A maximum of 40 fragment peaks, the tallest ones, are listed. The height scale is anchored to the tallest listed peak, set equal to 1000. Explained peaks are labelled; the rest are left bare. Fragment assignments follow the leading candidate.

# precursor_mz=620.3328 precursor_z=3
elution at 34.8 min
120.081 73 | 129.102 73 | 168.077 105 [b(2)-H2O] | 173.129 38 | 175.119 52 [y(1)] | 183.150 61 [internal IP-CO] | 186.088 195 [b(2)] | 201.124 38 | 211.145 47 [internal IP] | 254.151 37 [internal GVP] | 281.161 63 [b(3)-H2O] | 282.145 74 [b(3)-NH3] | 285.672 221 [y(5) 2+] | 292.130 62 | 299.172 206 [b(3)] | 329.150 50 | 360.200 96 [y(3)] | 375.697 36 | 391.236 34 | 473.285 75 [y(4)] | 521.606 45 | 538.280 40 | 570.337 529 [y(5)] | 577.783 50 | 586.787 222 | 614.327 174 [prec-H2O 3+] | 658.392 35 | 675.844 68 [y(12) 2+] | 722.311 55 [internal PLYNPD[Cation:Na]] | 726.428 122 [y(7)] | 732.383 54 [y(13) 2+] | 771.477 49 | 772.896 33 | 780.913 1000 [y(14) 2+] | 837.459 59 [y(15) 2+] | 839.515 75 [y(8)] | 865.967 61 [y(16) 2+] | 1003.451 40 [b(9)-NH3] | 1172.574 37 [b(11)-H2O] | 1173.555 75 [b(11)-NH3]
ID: QGIPLYNPDIGVPLGQR and a sodium ion in place of a proton (+21.982 Da), position not fixed by the fragments
Estimated probability: 90%
Protein: Methyl-coenzyme M reductase subunit alpha (mcrA, Q6LWZ5); Protein positions: 55-71; Species: Methanococcus maripaludis; Precursor neutral mass: 1857.977 Da

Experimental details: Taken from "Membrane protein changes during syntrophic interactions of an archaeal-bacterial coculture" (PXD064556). Organisms in this study: Nitratidesulfovibrio vulgaris str. Hildenborough and Methanococcus maripaludis S2. Conditions of this sample: treatment: monoculture; material: whole cells; medium: CCMA medium, anaerobic, 37 °C; time: stationary phase. Proteins were cut into peptides with trypsin. The peptide ions were fragmented by HCD; the mass spectrometer was Orbitrap Exploris 480.